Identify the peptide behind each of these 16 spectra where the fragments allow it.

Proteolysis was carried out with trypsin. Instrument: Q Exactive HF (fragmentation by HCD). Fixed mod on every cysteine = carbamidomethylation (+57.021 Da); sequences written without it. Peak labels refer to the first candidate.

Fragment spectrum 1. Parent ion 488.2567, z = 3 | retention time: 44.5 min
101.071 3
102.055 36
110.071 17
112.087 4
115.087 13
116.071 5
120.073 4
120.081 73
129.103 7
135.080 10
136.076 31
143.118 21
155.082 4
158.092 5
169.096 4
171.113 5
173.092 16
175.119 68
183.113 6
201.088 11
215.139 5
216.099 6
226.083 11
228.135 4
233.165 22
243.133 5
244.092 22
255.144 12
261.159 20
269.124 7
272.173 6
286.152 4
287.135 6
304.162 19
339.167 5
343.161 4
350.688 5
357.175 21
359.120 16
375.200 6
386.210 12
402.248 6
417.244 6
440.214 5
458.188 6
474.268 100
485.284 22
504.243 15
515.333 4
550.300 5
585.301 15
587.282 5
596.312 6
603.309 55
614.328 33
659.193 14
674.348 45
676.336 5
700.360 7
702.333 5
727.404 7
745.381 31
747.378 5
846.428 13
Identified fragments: E immonium (102.06); R-NH3 immonium (112.09); F immonium (120.08); int. GL-CO (143.12); int. TA-H2O (155.08); y1-NH3 (158.09); int. GL (171.11); int. TA (173.09); y1 (175.12); int. AE (201.09); int. LT (215.14); int. NE-CO (216.10); int. NE-H2O (226.08); int. LN (228.14); a2 (233.17); int. EL (243.13); int. NE (244.09); b2 (261.16); y2-H2O (286.15); y2-NH3 (287.14); y2 (304.16); int. LNE-H2O (339.17); int. LNE (357.18); b3 (375.20); y3 (417.24); y4 (474.27); b4 (504.24); y5-H2O (585.30); y5 (603.31); y6 (674.35); b6-H2O (700.36); y7 (745.38); y8 (846.43)
Plausible peptides:
1) FLNELTAAEGLER	99%
Calculated mass: 1461.7464 Da
Mass error: +1.3 ppm

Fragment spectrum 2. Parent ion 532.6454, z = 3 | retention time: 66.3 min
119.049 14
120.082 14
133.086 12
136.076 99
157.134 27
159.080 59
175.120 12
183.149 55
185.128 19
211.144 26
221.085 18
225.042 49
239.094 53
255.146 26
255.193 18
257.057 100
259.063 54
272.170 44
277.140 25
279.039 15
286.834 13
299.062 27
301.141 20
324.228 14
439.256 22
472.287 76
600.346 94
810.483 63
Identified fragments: Y immonium (136.08); a2 (157.13); y1 (175.12); int. PL-CO (183.15); b2 (185.13); int. PL (211.14); y2-NH3 (255.15); y2 (272.17); int. PLL (324.23); int. PLLD (439.26); y4 (472.29); y5 (600.35); y7 (810.48)
Plausible peptides:
1) ALYPLLDPLQSLPR	90%
Calculated mass: 1594.9083 Da
Mass error: +3.8 ppm

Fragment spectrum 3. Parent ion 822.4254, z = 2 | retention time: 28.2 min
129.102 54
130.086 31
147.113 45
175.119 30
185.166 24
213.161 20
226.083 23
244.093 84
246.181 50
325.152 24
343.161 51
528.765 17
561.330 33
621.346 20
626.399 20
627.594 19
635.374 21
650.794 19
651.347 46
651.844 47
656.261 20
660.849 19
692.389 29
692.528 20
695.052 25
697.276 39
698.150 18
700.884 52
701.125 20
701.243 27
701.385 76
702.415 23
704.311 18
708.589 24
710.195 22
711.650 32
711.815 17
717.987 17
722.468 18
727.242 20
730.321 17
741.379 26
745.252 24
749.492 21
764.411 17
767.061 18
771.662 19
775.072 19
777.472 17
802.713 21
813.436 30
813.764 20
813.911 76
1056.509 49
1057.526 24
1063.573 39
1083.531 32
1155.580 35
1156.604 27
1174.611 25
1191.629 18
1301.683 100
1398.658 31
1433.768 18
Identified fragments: y1-H2O (129.10); y1-NH3 (130.09); y1 (147.11); b2-H2O (226.08); b2 (244.09); y2 (246.18); b3-H2O (325.15); b3 (343.16); y5 (561.33); y12++ (651.35); y12++ isotope (651.84); y13++ (700.88); y13++ isotope (701.39); p-NH3++ (813.91); b10 (1083.53); y12 (1301.68); b13 (1398.66)
Plausible peptides:
1) QDVPAFRPGDSVEVK	90%
Calculated mass: 1642.8315 Da
Mass error: +2.9 ppm

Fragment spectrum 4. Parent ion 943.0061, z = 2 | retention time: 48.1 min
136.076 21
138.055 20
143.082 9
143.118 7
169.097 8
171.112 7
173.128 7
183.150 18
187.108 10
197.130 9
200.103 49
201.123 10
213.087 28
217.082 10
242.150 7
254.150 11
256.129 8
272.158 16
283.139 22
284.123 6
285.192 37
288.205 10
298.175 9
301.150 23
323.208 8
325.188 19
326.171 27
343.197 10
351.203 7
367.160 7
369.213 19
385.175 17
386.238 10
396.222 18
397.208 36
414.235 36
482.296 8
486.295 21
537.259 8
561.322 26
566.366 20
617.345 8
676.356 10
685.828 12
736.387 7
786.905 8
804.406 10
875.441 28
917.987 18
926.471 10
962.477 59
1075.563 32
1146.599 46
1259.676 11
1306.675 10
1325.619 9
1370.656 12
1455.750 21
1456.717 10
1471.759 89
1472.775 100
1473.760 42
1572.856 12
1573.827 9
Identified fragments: b2 (143.08); b3 (200.10); int. AGL (242.15); int. GLT-H2O (254.15); int. GLT (272.16); int. PDI (326.17); int. AGLT (343.20); int. GLTP (369.21); a5 (386.24); b5-H2O (396.22); int. PDIA (397.21); b5 (414.24); y5 (561.32); y6 (676.36); y14++ (736.39); y15++ (786.91); y7 (804.41); y8 (875.44); y9 (962.48); y10 (1075.56); y11 (1146.60); y12 (1259.68); b14-H2O (1306.68); y14 (1471.76); y14 isotope (1472.78)
Plausible peptides:
1) AAGLTPDIALSAQDSDVIK	90%
Calculated mass: 1883.9840 Da
Mass error: +7.2 ppm

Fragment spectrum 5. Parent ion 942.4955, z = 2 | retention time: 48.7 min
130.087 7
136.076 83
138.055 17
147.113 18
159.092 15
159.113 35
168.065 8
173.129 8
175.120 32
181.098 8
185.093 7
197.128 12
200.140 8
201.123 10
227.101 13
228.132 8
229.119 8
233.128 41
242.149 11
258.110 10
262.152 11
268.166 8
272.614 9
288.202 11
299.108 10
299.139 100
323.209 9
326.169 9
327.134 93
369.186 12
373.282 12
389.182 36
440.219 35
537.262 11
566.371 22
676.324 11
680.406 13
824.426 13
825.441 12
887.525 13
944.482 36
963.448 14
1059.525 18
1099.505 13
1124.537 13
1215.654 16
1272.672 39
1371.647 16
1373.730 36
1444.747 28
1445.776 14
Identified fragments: y1-NH3 (130.09); Y immonium (136.08); y1 (147.11); int. EV-CO (201.12); int. EV (229.12); a2 (299.14); b2 (327.13); y3 (373.28); b3 (440.22); y8 (887.53); y12 (1215.65); y13 (1272.67); y14 (1373.73); y15 (1444.75)
Plausible peptides:
1) YYLATGGGDVSQAEVLLK	90%
Calculated mass: 1882.9676 Da
Mass error: +4.7 ppm

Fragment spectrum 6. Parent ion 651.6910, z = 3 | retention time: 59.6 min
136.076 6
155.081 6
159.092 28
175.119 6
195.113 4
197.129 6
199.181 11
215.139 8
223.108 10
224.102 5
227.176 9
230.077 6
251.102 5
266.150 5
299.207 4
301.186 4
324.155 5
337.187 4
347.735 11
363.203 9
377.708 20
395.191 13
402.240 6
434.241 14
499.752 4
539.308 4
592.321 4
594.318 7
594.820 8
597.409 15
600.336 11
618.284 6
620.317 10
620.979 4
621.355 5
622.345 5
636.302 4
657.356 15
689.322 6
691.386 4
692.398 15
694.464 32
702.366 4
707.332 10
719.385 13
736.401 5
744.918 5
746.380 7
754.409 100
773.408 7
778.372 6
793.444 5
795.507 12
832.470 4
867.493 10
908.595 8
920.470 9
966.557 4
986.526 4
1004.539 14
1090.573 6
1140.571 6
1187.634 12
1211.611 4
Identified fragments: Y immonium (136.08); y1 (175.12); a2 (223.11); b2 (251.10); y5++ (299.21); y6++ (347.74); y5 (597.41); y6 (694.46); y7 (795.51); y8 (908.60)
Plausible peptides:
1) SYIGM[+15.9949]GYSAVLTPPVILR	90%
Calculated mass: 1952.0441 Da
Mass error: +3.6 ppm

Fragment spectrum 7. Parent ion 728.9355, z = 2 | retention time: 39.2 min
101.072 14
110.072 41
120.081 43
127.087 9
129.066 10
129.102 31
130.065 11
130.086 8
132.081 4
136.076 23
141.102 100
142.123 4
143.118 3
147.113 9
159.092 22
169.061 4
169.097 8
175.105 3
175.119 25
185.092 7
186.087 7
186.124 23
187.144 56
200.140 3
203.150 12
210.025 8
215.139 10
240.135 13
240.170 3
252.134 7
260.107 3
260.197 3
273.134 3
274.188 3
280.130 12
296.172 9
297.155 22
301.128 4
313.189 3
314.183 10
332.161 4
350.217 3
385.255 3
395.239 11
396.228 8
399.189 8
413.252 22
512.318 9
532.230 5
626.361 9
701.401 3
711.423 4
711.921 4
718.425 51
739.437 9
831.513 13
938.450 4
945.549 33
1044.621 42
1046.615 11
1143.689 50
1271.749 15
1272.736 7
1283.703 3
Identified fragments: Q immonium (101.07); H immonium (110.07); b2-NH3 (169.06); y1 (175.12); b2 (186.09); b3-H2O (296.17); b3-NH3 (297.16); b3 (314.18); a4 (385.26); b4-H2O (395.24); b4-NH3 (396.23); b4 (413.25); b5 (512.32); y7 (945.55); y8 (1044.62); y9 (1143.69)
Plausible peptides:
1) GQKVVQIVRHHR	90%
Calculated mass: 1455.8535 Da
Mass error: +2.0 ppm

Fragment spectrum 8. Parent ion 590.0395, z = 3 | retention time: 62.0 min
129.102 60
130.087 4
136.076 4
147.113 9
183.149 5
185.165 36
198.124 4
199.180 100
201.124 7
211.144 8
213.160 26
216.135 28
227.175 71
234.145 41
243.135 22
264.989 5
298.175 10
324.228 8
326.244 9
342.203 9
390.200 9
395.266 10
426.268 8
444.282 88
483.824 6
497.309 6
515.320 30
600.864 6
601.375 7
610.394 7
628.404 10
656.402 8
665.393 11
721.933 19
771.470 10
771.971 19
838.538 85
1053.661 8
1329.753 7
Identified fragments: y1-H2O (129.10); y1-NH3 (130.09); y1 (147.11); int. PL-CO (183.15); int. LV-CO (185.17); a2 (199.18); int. LS (201.12); int. PL (211.14); int. LV (213.16); y2-H2O (216.14); b2 (227.18); y2 (234.15); int. LE (243.14); int. PLS (298.18); int. PLL (324.23); b3 (326.24); int. VLE (342.20); int. LEF (390.20); int. PLLA (395.27); y4-H2O (426.27); y4 (444.28); y9++ (483.82); y5-H2O (497.31); y5 (515.32); y6-H2O (610.39); y6 (628.40); y12++ (665.39); y13++ (721.93); y14++ (771.47); y14++ isotope (771.97); y8 (838.54); y10 (1053.66)
Plausible peptides:
1) LLVLEFSKPLLAPLSK	99%
Calculated mass: 1767.0910 Da
Mass error: +3.2 ppm

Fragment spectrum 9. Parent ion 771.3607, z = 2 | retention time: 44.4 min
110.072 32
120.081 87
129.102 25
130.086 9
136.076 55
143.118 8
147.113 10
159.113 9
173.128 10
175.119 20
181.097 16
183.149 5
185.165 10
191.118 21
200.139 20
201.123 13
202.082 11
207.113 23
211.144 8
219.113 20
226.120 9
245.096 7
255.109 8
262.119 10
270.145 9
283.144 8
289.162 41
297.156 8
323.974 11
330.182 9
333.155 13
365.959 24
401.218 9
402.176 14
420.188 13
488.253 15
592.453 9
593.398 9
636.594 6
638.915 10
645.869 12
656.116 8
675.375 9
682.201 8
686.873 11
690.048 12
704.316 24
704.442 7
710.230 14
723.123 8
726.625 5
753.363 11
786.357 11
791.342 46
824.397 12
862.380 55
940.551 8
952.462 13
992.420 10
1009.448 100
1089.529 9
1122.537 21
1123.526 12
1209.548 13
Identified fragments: F immonium (120.08); int. SL-CO (173.13); y1 (175.12); a2 (191.12); int. SL (201.12); int. NS (202.08); b2 (219.11); y2 (289.16); b3 (333.16); b4-H2O (402.18); b4 (420.19); y5 (704.32); y6 (791.34); y7 (862.38); b9 (952.46); y8-NH3 (992.42); y8 (1009.45); y9 (1122.54)
Plausible peptides:
1) FANSLFASNWDNR	99%
Calculated mass: 1540.7059 Da
Mass error: +0.6 ppm

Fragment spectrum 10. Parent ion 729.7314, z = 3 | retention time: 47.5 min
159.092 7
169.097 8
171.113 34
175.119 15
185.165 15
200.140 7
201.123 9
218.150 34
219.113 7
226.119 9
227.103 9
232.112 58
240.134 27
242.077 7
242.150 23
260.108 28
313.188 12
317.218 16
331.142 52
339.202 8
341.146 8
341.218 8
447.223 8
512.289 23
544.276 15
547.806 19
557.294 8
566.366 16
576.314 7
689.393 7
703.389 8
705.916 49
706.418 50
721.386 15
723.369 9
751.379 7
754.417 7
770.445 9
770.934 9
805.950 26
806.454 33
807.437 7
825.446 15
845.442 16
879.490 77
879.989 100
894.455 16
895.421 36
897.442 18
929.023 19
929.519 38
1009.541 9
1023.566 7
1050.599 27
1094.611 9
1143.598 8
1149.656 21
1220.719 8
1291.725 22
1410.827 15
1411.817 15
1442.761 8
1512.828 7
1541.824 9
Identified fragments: b2 (171.11); y2-H2O (200.14); y2-NH3 (201.12); y2 (218.15); int. AVA (242.15); y3 (317.22); b3 (331.14); int. VFAE (447.22); y13++ (705.92); y13++ isotope (706.42); y14++ (770.45); y15++ (805.95); y15++ isotope (806.45); y16++ (879.49); y16++ isotope (879.99); y17++ (929.02); y17++ isotope (929.52); y13 (1410.83)
Plausible peptides:
1) AVCVFAEPQFRPAVINAVAK	90%
Calculated mass: 2186.1670 Da
Mass error: +2.4 ppm

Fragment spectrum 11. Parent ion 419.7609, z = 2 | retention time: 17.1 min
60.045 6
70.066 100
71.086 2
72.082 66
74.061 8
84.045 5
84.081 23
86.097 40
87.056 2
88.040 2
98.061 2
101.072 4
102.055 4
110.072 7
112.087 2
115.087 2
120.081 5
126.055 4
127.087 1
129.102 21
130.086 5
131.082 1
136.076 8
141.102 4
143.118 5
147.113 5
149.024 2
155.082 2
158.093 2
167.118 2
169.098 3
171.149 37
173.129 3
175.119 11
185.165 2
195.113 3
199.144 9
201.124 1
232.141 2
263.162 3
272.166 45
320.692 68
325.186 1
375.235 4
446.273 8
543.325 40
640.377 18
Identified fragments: P immonium (70.07); V immonium (72.08); T immonium (74.06); R-NH3 immonium (112.09); int. PA-CO (141.10); y1-NH3 (158.09); int. PP-CO (167.12); int. PA (169.10); a2 (171.15); int. TV-CO (173.13); y1 (175.12); int. PP (195.11); b2 (199.14); int. TV (201.12); y5-H2O++ (263.16); y5++ (272.17); y6++ (320.69); y3 (375.24); y4 (446.27); y5 (543.33); y6 (640.38)
Plausible peptides:
1) VVPPATVR	99%
Calculated mass: 837.5072 Da
Mass error: +0.0 ppm

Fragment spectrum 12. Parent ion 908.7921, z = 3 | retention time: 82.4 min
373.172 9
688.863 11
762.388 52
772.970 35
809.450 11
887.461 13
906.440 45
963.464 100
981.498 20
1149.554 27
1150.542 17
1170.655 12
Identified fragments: int. SGLD (373.17); y7 (762.39); b10 (887.46); y9 (906.44); y10 (963.46); y11 (1149.55)
Plausible peptides:
1) ISGLDTSGGVLFLVDTWGGSPFNAASR	60%

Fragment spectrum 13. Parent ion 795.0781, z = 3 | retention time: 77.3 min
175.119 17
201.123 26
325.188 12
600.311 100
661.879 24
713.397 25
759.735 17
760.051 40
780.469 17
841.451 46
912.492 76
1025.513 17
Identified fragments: y1 (175.12); y5 (600.31); y6 (713.40); y7 (841.45); y8 (912.49); b8 (1025.51)
Plausible peptides:
1) LLAQICYYFEAVAQLPQEAR	90%
Calculated mass: 2382.2042 Da
Mass error: +3.5 ppm

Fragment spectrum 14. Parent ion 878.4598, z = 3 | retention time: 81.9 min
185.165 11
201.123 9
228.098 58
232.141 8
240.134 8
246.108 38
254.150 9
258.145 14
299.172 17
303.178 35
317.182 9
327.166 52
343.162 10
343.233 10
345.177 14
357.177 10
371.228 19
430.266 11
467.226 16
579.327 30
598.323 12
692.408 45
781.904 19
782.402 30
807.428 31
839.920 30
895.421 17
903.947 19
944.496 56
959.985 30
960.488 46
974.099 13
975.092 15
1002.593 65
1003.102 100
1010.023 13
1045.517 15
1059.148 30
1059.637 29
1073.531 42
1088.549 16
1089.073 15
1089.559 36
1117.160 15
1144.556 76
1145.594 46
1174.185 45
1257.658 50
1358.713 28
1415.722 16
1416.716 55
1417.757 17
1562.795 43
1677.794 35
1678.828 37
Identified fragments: int. TV (201.12); b3-H2O (228.10); y2 (232.14); int. GTV-H2O (240.13); b3 (246.11); int. GTV (258.15); y3 (303.18); a4 (317.18); b4-H2O (327.17); b4 (345.18); int. LQD (357.18); int. GTVL (371.23); y5 (579.33); b7-H2O (598.32); y6 (692.41); y14++ (781.90); y14++ isotope (782.40); y7 (807.43); y8 (944.50); y17++ (959.99); y17++ isotope (960.49); y9 (1073.53); y20++ (1088.55); y10 (1144.56); y11 (1257.66); y12 (1358.71); y13 (1415.72); y14 (1562.80); y15 (1677.79)
Plausible peptides:
1) SGTVLSAVLQDFGTLAEHDIYIAGR	99%
Calculated mass: 2632.3497 Da
Mass error: +3.0 ppm

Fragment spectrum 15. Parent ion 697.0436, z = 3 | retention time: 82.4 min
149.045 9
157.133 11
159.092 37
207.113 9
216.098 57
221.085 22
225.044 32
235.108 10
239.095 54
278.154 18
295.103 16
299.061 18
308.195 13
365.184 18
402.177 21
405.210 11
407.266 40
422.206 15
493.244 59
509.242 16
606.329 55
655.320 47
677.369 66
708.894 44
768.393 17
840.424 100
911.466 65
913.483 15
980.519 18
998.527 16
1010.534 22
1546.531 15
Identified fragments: W immonium (159.09); int. AY-CO (207.11); b2 (216.10); int. AY (235.11); y2 (278.15); int. PPL (308.20); y3 (365.18); b3 (402.18); int. PPLV (407.27); y4 (422.21); y5 (493.24); y6 (606.33); b6-H2O (655.32); y7 (677.37); y14++ (708.89); y8 (840.42); y9 (911.47); b9 (980.52); y10 (1010.53)
Plausible peptides:
1) TNWLASPPLVVAYALAGSMK	99%
Calculated mass: 2088.1078 Da
Mass error: +0.6 ppm

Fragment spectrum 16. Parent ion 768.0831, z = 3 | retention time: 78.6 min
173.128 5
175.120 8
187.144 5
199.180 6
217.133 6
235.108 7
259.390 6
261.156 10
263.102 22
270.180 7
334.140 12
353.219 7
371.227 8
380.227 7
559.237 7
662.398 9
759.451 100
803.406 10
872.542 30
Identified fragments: y1 (175.12); b3 (270.18); b4-H2O (353.22); b4 (371.23); y6++ (380.23); y5 (662.40); y6 (759.45); y7 (872.54)
Plausible peptides:
1) GVLTIGASDDTADTILPFLLNR	90%
Calculated mass: 2301.2216 Da
Mass error: +2.5 ppm